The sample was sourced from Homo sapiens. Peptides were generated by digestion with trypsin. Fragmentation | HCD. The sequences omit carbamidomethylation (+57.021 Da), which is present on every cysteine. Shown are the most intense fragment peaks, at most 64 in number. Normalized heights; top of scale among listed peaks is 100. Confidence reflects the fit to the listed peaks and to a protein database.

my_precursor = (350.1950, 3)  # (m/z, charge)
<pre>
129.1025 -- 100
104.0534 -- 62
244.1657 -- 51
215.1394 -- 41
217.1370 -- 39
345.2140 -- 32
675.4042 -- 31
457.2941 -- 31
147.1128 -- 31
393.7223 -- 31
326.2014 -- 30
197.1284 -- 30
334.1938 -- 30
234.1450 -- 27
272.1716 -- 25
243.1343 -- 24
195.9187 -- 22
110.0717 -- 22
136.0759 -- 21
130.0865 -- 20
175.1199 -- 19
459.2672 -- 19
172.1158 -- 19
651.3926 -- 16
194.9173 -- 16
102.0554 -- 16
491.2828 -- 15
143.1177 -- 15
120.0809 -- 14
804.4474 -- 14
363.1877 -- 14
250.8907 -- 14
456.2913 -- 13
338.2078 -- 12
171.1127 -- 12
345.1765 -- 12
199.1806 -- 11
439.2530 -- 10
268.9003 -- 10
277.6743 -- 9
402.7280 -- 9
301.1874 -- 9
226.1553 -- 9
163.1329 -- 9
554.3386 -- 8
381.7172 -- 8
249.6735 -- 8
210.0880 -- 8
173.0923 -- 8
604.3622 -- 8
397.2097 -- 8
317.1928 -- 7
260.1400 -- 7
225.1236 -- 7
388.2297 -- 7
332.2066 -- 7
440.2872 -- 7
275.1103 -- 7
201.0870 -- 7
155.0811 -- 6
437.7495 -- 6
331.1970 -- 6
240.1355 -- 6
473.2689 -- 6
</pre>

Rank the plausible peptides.
MIEAIKESK
Match probability: 0.99
Next best: none close

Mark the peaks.
y1-H2O	129.10
immonium M	104.05
a2	217.14
y6	675.40
y1	147.11
y7-H2O++	393.72
y2	234.15
y1-NH3	130.09
y8++	459.27
immonium E	102.06
y4	491.28
y7	804.45
y3	363.19
y6++	338.21
y3-H2O	345.18
y7++	402.73
y3-H2O++	173.09
y5	604.36
y4-H2O	473.27

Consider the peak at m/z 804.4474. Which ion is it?
At m/z 804.4474: y7, corresponding to the last 7 residues (EAIKESK), charge 1+.

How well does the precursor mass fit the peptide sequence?
The calculated m/z comes out at 350.1951, for an error of -0.2 ppm.

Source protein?
FACT complex subunit SPT16 (SUPT16H, Q9Y5B9), residues 121 to 129.